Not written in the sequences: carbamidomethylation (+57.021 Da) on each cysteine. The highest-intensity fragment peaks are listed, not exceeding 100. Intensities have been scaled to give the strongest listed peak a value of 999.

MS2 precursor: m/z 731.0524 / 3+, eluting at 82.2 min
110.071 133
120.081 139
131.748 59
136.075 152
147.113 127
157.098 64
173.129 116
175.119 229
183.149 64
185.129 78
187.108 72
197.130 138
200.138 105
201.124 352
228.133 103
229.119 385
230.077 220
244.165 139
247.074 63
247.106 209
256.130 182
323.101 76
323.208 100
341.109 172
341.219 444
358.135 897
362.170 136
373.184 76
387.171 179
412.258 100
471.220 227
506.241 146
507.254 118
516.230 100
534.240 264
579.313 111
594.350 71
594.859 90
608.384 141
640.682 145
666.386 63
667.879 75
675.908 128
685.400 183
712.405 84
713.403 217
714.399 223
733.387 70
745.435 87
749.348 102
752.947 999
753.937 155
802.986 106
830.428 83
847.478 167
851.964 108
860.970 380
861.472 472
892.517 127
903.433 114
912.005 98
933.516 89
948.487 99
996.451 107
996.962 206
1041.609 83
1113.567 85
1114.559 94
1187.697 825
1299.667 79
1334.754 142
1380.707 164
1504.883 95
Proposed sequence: DNQLPGTMFPVVFHPVAPPK [very high, 99%]
Elemental formula: C103H155N25O26S
Theoretical neutral mass: 2190.1296 Da
Matched intensity: 45%
Bond coverage: 12 of 19
Source protein: Intermembrane lipid transfer protein VPS13C (Vps13c, Q8BX70)
Species: Mus musculus
Neutral mass: 2190.135 Da
Peptide ends: one end was not made by the enzyme
Fragment matches: imm(H) at 110.071; imm(F) at 120.081; y(1)+ at 147.113; b(2)+ at 230.077; y(2)+ at 244.165; int PGT at 256.130; y(3)-H2O+ at 323.208; b(3)-NH3+ at 341.109; y(3)+ at 341.219; b(3)+ at 358.135; int PGTM at 387.171; y(4)+ at 412.258; b(4)+ at 471.220; int PGTMF at 534.240; y(11)++ at 594.350; y(6)+ at 608.384; y(12)++ at 667.879; y(7)+ at 745.435; y(16)-H2O++ at 851.964; y(16)++ at 860.970; y(16)++ iso1 at 861.472; y(8)+ at 892.517; y(11)+ at 1187.697; y(12)+ at 1334.754

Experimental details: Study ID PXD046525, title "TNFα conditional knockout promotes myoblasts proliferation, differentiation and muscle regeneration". The biological material was derived from Mus musculus. Conditions of this sample: material: primary myoblasts; genotype: floxed control (Tnf flox); time: 2 days differentiation; extract: nuclear protein fraction. Protein digestion was performed with trypsin. Instrument = Orbitrap Exploris 480; fragmentation = HCD.